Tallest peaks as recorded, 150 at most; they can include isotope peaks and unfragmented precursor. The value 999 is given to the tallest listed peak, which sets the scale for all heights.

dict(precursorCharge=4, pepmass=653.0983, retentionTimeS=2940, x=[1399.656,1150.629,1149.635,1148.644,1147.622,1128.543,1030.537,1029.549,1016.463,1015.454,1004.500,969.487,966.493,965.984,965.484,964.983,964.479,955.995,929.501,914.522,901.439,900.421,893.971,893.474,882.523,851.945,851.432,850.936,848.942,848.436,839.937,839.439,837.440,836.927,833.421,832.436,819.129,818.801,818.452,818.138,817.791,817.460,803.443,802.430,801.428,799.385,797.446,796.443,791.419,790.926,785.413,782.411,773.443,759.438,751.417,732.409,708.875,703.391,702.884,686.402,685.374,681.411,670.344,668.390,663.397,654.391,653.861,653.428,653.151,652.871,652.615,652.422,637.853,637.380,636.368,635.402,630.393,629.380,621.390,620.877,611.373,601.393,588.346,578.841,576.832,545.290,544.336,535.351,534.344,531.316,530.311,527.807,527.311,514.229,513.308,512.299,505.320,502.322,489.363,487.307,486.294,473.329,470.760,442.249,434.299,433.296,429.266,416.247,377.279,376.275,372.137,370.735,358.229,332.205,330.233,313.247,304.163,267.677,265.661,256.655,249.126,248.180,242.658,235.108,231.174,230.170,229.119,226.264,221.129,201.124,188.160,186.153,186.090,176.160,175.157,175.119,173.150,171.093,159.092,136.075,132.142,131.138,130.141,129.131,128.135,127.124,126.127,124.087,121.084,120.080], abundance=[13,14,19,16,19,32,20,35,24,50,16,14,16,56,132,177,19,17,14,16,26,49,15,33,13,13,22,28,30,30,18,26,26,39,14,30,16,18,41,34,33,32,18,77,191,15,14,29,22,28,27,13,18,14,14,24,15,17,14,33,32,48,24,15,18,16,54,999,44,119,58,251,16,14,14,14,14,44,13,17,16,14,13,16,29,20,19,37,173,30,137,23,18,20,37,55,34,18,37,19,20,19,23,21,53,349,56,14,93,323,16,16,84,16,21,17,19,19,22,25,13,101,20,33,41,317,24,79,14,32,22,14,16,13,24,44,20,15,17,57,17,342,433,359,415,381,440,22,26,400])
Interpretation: [+229.1629]-QATVGDIN[+0.9840]TERPGMLDFTGK[+229.1629] 98%
Theoretical neutral mass: 2608.3572 Da
Precursor error: +2.6 ppm
Explained intensity: 62%
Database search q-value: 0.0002
Protein match: Acyl-CoA-binding protein (DBI, P07108)
Protein positions: 34-53
Species: Homo sapiens
Neutral mass: 2608.364 Da
What each peak is:
ion	m/z
reporter ion	126.13
reporter ion	130.14
reporter ion	128.14
imm F	120.08
reporter ion	127.12
reporter ion	129.13
y2	433.30
reporter ion	131.14
y1	376.28
whole tag	230.17
b6	801.43
b16++	964.98
y3	534.34
b3	530.31
b16++ iso1	965.48
y1 iso1	377.28
b1	358.23
b6 iso1	802.43
b16++ iso2	965.98
b2	429.27
b3-H2O	512.30
y2 iso1	434.30
y4	681.41
b4	629.38
whole tag iso1	231.17
y3 iso1	535.35
b8	1029.55
b5	686.40
internal TV	201.12
y13++	848.44
b3 iso1	531.32
y13++ iso1	848.94
y5	796.44
y12++	790.93
b14++	850.94
b13++	785.41
y13-H2O++	839.44
imm F iso1	121.08
internal DI	229.12
b14++ iso1	851.43
a1	330.23
internal PGMLD	514.23
y3++	267.68
y4-H2O	663.40
y13-H2O++ iso1	839.94
a3	502.32
reporter ion iso1	132.14
b16-H2O++	956.00
b16++ iso3	966.49
b7	914.52
b4-H2O	611.37
y4-H2O++	332.21
b5-H2O	668.39
y5 iso1	797.45
internal FT-CO	221.13
internal FT	249.13
y12-NH3++	782.41

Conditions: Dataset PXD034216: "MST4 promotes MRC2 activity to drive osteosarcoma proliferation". The sample under study is from Homo sapiens. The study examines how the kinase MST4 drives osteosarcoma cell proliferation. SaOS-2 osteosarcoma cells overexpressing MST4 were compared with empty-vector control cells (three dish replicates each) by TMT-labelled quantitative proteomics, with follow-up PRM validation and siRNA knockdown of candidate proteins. The sample: strain: SaOS-2; material: osteosarcoma cells; tmt mix: MST4 overexpression and empty vector control, three replicates each. The peptides come from proteins digested with trypsin. The instrument was Orbitrap Fusion, and the fragmentation method was HCD.